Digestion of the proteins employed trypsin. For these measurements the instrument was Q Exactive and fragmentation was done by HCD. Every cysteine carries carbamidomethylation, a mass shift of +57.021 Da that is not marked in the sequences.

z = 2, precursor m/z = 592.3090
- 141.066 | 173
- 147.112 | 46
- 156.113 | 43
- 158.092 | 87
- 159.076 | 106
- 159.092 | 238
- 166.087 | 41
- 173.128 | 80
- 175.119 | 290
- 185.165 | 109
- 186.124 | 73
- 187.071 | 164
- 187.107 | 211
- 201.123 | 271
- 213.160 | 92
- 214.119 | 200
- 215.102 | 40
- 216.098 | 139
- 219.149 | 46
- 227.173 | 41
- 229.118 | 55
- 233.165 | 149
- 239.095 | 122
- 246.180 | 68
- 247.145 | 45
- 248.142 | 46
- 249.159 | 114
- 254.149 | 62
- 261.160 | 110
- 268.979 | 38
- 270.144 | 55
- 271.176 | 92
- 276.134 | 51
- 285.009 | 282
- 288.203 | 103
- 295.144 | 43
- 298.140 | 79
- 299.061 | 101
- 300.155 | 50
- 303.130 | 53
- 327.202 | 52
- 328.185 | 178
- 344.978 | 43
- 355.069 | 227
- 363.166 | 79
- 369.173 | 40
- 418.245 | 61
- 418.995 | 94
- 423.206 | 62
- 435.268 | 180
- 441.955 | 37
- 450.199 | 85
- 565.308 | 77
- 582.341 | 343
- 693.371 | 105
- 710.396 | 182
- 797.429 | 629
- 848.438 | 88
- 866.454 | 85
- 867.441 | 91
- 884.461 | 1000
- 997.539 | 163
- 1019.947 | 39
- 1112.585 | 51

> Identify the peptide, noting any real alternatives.
- ADLSSQFFLR (prob. 99%)

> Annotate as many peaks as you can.
y(1)-NH3 158.092
a(2) 159.076
internal LS-CO 173.128
y(1) 175.119
b(2) 187.071
internal LS 201.123
internal SQ 216.098
internal DL 229.118
internal FL-CO 233.165
internal FL 261.160
y(2)-NH3 271.176
internal QF 276.134
y(2) 288.203
internal FF 295.144
b(3) 300.155
internal SSQ 303.130
internal SQF 363.166
b(4)-H2O 369.173
y(3)-NH3 418.245
y(3) 435.268
internal SSQF 450.199
y(4)-NH3 565.308
y(4) 582.341
y(5)-NH3 693.371
y(5) 710.396
y(6) 797.429
y(7)-H2O 866.454
y(7)-NH3 867.441
y(7) 884.461
y(8) 997.539

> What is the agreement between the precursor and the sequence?
Theory gives m/z 592.3089; the error is then +0.1 ppm.

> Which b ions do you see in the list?
b2 and b3.